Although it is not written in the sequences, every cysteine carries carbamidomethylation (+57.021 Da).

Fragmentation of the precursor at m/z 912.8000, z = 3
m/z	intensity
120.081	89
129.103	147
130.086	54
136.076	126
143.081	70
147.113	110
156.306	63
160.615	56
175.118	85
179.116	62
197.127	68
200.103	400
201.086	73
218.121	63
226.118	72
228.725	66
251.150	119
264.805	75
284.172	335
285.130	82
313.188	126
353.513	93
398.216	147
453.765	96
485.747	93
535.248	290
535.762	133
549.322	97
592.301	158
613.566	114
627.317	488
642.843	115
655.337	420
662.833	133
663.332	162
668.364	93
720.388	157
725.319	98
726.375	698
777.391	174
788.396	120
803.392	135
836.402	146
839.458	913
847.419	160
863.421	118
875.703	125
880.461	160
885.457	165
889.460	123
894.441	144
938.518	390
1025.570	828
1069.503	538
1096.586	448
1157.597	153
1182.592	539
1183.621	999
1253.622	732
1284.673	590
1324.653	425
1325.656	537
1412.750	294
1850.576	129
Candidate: AQIQQ[Deamidated]FHSQIAAQTSASVLAEELHK
Certainty: about even, 40%
Could also be: AQIQQFHSQ[Deamidated]IAAQTSASVLAEELHK, less likely, 30%; AQIQ[Deamidated]QFHSQIAAQTSASVLAEELHK, less likely, 25%
Source protein: Kinectin (KTN1, Q86UP2) | Organism: Homo sapiens
Peak annotations for the leading candidate:
120.081	89	imm F
129.103	147	y1-H2O
130.086	54	y1-NH3
136.076	126	unknown
143.081	70	int AA
147.113	110	y1
156.306	63	unknown
160.615	56	unknown
175.118	85	unknown
179.116	62	unknown
197.127	68	unknown
200.103	400	b2
201.086	73	int AE
218.121	63	unknown
226.118	72	unknown
228.725	66	unknown
251.150	119	int LH
264.805	75	unknown
284.172	335	y2
285.130	82	unknown
313.188	126	b3
353.513	93	unknown
398.216	147	unknown
453.765	96	unknown
485.747	93	unknown
535.248	290	b9 2+
535.762	133	unknown
549.322	97	unknown
592.301	158	unknown
613.566	114	unknown
627.317	488	b11 2+
642.843	115	y12 2+
655.337	420	y5
662.833	133	b12 2+
663.332	162	b12 2+ isotope
668.364	93	unknown
720.388	157	unknown
725.319	98	unknown
726.375	698	y6
777.391	174	b14 2+
788.396	120	unknown
803.392	135	unknown
836.402	146	b7-H2O
839.458	913	y7
847.419	160	b16-H2O 2+
863.421	118	unknown
875.703	125	unknown
880.461	160	unknown
885.457	165	unknown
889.460	123	y17-H2O 2+
894.441	144	unknown
938.518	390	y8
1025.570	828	y9
1069.503	538	b9
1096.586	448	y10
1157.597	153	unknown
1182.592	539	b10
1183.621	999	y11
1253.622	732	b11
1284.673	590	y12
1324.653	425	b12
1325.656	537	b12 isotope
1412.750	294	y13
1850.576	129	unknown

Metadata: Species: Homo sapiens. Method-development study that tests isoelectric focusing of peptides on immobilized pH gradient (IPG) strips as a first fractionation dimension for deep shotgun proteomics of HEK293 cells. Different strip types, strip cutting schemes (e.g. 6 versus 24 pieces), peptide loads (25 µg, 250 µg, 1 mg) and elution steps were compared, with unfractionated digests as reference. Recorded for this sample: run type: fraction series; strain: HEK293; material: cells; fraction: 14. For digestion, trypsin was used. The method of fragmentation was HCD.